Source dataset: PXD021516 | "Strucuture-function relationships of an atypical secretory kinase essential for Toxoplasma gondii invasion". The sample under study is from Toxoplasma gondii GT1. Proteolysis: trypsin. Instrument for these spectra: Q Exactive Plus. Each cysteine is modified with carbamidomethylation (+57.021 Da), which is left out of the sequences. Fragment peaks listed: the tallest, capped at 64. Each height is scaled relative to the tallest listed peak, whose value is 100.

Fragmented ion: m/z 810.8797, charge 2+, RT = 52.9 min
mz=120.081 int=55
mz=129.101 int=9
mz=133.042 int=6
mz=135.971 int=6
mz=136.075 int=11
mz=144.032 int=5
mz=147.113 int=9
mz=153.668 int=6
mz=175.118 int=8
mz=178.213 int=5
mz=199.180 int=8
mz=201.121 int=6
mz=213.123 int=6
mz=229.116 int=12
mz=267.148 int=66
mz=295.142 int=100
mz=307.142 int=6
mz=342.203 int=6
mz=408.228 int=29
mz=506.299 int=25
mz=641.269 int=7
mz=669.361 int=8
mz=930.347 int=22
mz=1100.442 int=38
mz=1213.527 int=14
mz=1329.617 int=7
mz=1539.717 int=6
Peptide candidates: {"FFLLGLCEGNYCK": 0.99}
Monoisotopic mass: 1619.7476 Da
Precursor mass error: -1.7 ppm
Matched intensity: 76%
Bonds covered: 7 of 12
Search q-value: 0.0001
Species: Toxoplasma gondii
Observed mass: 1619.745 Da
Stretches of unproven order: G5-L6, C7-E8, G9-Y11
Peak identities: b2+ at 295.142; a2+ at 267.148; immonium F at 120.081; y9+ at 1100.442; b3+ at 408.228; y7+ at 930.347; y10+ at 1213.527; immonium Y at 136.075; y1-H2O+ at 129.101; y1+ at 147.113; y5+ at 641.269; immonium C(cam) at 133.042; y2+ at 307.142